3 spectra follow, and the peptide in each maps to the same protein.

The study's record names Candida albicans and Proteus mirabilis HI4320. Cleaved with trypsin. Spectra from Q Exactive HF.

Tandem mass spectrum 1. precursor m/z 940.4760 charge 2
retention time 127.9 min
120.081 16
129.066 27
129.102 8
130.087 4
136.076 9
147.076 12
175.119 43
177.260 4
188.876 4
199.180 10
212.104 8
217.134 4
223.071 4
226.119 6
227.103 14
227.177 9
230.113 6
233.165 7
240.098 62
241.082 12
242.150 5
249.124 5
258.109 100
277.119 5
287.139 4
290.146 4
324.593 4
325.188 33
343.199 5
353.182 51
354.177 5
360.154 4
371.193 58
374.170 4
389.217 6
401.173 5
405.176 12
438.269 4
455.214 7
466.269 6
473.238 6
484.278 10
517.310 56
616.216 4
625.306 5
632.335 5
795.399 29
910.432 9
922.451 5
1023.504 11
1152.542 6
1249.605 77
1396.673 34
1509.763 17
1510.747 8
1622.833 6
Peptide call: EQIIFPEIDYDKVDR (confidence 0.99)
Ions assigned: 175.119 = y1 | 290.146 = y2 | 389.217 = y3 | 517.310 = y4 | 632.335 = y5 | 795.399 = y6 | 910.432 = y7 | 1023.504 = y8 | 1152.542 = y9 | 1249.605 = y10 | 625.306 = y10^2+ | 1396.673 = y11 | 1509.763 = y12 | 1622.833 = y13 | 258.109 = b2 | 371.193 = b3 | 484.278 = b4 | 240.098 = b2-H2O | 241.082 = b2-NH3 | 353.182 = b3-H2O | 466.269 = b4-H2O | 230.113 = a2 | 343.199 = a3 | 199.180 = II-CO internal | 227.103 = PE internal | 227.177 = II internal | 242.150 = QI internal | 374.170 = FPE internal | 455.214 = PEID internal | 120.081 = F immonium | 136.076 = Y immonium

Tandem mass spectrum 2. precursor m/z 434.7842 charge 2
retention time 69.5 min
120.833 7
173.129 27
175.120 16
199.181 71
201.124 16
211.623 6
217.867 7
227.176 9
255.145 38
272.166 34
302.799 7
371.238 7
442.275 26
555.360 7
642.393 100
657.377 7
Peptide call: LISIAVPR (confidence 0.99)
Ions assigned: 175.120 = y1 | 371.238 = y3 | 442.275 = y4 | 555.360 = y5 | 642.393 = y6 | 227.176 = b2 | 255.145 = y2-NH3 | 199.181 = a2 | 173.129 = IS-CO internal | 201.124 = IS internal

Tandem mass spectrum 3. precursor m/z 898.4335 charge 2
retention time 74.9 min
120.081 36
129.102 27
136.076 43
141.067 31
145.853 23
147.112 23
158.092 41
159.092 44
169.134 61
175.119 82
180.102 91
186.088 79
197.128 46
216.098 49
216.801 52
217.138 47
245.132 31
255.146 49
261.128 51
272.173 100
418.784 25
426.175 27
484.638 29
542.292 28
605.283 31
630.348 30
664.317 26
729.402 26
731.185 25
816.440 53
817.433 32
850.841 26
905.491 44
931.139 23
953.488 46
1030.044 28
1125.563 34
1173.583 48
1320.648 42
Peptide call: LM[Oxidation]SQFGYHSVMQVPR (confidence 0.99)
Ions assigned: 175.119 = y1 | 272.173 = y2 | 630.348 = y5 | 729.402 = y6 | 816.440 = y7 | 953.488 = y8 | 1173.583 = y10 | 1320.648 = y11 | 261.128 = b2 | 158.092 = y1-NH3 | 255.146 = y2-NH3 | 197.128 = b2-CH4SO | 605.283 = b5-H2O | 216.098 = SQ internal | 120.081 = F immonium | 136.076 = Y immonium

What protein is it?
Large ribosomal subunit protein uL5 (rplE, B4F1J6, Proteus mirabilis).

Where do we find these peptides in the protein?
LMSQFGYHSVMQVPR (16-30), LISIAVPR (103-110), EQIIFPEIDYDKVDR (134-148).

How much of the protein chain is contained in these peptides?
The protein has 179 residues and they cover 38 of them (21%).